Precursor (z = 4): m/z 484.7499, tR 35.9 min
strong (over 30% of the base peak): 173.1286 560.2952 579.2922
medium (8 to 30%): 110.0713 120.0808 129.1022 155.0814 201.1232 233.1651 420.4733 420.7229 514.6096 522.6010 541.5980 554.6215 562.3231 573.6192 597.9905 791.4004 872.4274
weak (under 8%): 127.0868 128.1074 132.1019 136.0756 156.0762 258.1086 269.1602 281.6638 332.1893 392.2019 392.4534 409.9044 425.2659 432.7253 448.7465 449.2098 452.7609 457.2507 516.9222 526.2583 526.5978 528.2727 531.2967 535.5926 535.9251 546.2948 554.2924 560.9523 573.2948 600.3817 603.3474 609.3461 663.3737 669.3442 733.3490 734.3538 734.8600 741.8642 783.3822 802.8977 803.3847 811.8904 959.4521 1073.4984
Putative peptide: SIGPVFRAEDSNTHRHL (confidence 99%)
Theoretical neutral mass: 1934.9711 Da
Error: -0.3 ppm
Share of listed intensity explained: 54%
Protein match: Aspartate--tRNA ligase, cytoplasmic (DARS1, P14868)
Taxon: Homo sapiens
Neutral mass: 1934.970 Da
Residues whose order the peaks leave open: S1-I2, F6-D10, S11-N12
Ion assignments:
imm H 110.0713
imm F 120.0808
internal GP-CO 127.0868
y1 132.1019
internal GP 155.0814
a2 173.1286
b2 201.1232
y2 269.1602
y4(2+) 281.6638
y5(2+) 332.1893
y3 425.2659
y7(2+) 432.7253
y14(3+) 560.2952
y4 562.3231
y15(3+) 579.2922
y5 663.3737
y12-NH3(2+) 733.3490
y12(2+) 741.8642
y13(2+) 791.4004

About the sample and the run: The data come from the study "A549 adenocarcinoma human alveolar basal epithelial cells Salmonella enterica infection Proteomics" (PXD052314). Organisms in this study: Escherichia coli and Homo sapiens. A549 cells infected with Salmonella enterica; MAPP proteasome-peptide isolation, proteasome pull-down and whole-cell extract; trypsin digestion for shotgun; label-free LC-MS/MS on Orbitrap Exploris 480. Sample conditions: strain: A549; material: cells. Protease treatment was omitted before the peptides were measured. The spectra come from Orbitrap Exploris 480, and fragmentation was by HCD.